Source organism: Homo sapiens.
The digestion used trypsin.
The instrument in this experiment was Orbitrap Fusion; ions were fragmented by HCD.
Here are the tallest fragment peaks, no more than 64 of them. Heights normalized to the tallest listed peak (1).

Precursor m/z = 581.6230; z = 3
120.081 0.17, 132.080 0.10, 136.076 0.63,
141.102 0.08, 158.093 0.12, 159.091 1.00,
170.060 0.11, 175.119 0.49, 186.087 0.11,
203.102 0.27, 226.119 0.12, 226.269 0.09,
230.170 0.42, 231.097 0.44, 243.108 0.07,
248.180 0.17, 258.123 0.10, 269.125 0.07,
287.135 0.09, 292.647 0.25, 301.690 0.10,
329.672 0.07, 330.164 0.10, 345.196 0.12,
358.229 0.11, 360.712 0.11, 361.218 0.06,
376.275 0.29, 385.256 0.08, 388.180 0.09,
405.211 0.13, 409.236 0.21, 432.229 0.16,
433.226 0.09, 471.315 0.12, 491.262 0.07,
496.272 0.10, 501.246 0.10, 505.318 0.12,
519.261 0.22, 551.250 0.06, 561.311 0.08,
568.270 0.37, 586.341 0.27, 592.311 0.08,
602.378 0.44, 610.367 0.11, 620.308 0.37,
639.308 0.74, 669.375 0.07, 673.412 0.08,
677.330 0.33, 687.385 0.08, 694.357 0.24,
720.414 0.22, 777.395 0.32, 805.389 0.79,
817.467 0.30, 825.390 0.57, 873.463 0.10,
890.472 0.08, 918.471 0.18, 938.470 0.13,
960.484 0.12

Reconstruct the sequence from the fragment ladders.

Converting the precursor at m/z 581.6230 (3+) to neutral mass gives 1741.847 Da.

From the C-terminus, the y series, with water plus one proton (19.018) as its origin:
y1 175.119: +156.101 = R
y3 405.211: +230.092 = possibly E + T, or M + V (order not shown)
y4 568.270: +163.059 = Y
y5 639.308: +71.038 = A
y6 825.390: +186.082 = W
y7 938.470: +113.080 = L/I
Delta mass, final y ion to intact peptide (MH+): 804.38 = residues not identified by this step

b ladder, starting at 1.007 for a proton, read from the N-terminus:
b1 345.196: +344.189 = D with the terminal +229.16
b2 432.229: +87.033 = S
b3 519.261: +87.032 = S
b4 620.308: +101.047 = T
b5 677.330: +57.022 = G
b6 805.389: +128.059 = Q
b7 918.471: +113.082 = L/I

Combined: [TMT6plex]-DSSTGQLWAY[230.092]R. These steps give only the mass of each gap. L is written for L/I.

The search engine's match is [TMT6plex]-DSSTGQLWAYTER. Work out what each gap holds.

TE weighs 230.090, for the gap of 230.092.
The whole peptide comes to 1741.847 Da, against 1741.847 measured.

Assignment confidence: 99%
Peak identities:
136.08,Y immonium
158.09,y1-NH3
159.09,W immonium
175.12,y1
186.09,int GQ
203.10,int TE-CO
230.17,whole tag
231.10,int TE
258.12,int WA
287.14,y2-NH3
345.20,b1
388.18,y3-NH3
405.21,y3
432.23,b2
491.26,a3
501.25,b3-H2O
519.26,b3
551.25,y4-NH3
568.27,y4
592.31,a4
620.31,b4
639.31,y5
677.33,b5
777.40,a6
805.39,b6
825.39,y6
890.47,a7
918.47,b7
938.47,y7